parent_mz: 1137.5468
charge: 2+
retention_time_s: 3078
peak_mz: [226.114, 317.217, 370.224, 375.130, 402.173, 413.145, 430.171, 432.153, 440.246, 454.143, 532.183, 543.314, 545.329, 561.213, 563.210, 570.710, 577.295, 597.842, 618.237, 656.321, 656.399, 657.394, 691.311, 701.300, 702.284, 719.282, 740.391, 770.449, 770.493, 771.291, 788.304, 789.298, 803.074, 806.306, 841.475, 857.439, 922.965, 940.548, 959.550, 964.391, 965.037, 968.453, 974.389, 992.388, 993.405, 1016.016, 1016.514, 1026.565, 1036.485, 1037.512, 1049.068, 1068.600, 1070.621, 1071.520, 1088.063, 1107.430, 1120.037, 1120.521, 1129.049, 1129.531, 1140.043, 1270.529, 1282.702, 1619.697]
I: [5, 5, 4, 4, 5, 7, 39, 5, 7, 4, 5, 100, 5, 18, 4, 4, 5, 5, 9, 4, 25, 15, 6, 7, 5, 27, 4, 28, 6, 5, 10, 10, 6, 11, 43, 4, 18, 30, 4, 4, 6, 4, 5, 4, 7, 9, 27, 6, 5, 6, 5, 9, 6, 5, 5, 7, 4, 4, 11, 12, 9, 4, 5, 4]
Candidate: NEWMGTSWDVQVANLPEAVK, 99%
Modifications: none
Chemical formula: C101H152N26O32S
Calculated mass: 2273.0787 Da
Matched intensity: 65%
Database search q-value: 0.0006
Measured neutral mass: 2273.079 Da
Identified fragments: y3 (317.217); y5 (543.314); y6 (656.399); y7 (770.449); y8 (841.475); y9 (940.548); y10 (1068.600); y12 (1282.702); y16(2+) (857.439); y17(2+) (922.965); y18(2+) (1016.016); b3 (430.171); b4 (561.213); b5 (618.237); b6 (719.282); b7 (806.306); b8 (992.388); b9 (1107.430); y19-H2O(2+) (1071.520); b3-NH3 (413.145); b7-H2O (788.304); b7-NH3 (789.298); b8-H2O (974.389); a3 (402.173); precursor-NH3(2+) (1129.049)

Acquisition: The sample derives from Phocaeicola dorei CL02T00C15. Experimental condition: strain: CL02T00C15; medium: SAB+ broth. Enzyme: trypsin. The experiment used timsTOF Pro as its mass spectrometer.